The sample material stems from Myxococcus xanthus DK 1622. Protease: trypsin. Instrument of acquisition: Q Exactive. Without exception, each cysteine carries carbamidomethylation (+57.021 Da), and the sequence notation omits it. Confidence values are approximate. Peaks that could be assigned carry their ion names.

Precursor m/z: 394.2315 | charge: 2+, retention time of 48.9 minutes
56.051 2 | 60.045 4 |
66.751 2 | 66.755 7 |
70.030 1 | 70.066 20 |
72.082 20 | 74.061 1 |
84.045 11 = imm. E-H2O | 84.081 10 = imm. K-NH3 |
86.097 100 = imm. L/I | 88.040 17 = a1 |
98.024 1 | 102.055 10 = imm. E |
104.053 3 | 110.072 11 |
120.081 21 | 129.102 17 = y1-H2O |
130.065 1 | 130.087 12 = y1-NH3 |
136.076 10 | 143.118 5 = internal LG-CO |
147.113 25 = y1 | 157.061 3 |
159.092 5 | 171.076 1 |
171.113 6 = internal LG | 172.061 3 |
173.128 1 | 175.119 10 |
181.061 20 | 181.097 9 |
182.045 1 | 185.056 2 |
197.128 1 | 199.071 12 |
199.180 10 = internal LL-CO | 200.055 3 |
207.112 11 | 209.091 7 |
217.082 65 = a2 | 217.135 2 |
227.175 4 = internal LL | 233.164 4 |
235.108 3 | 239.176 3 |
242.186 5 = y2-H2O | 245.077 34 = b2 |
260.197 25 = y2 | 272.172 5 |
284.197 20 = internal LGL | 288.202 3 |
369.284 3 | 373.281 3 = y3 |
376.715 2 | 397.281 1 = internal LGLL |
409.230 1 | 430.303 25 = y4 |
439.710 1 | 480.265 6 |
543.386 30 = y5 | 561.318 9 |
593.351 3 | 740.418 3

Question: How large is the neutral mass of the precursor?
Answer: Take the m/z, subtract 1.00728, multiply what remains by 2, and you get 786.448 Da.

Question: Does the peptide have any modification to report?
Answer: No, none to report.

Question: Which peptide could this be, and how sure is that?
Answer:
1) DELGLLK [99%]

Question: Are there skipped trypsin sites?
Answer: It has none.

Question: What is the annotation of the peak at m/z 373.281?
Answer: The peak at m/z 373.281 belongs to y3, i.e. the last 3 residues (LLK), charge 1+.

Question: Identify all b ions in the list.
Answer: b2.

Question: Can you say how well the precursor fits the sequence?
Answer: We calculate m/z 394.2316, so the error is -0.3 ppm.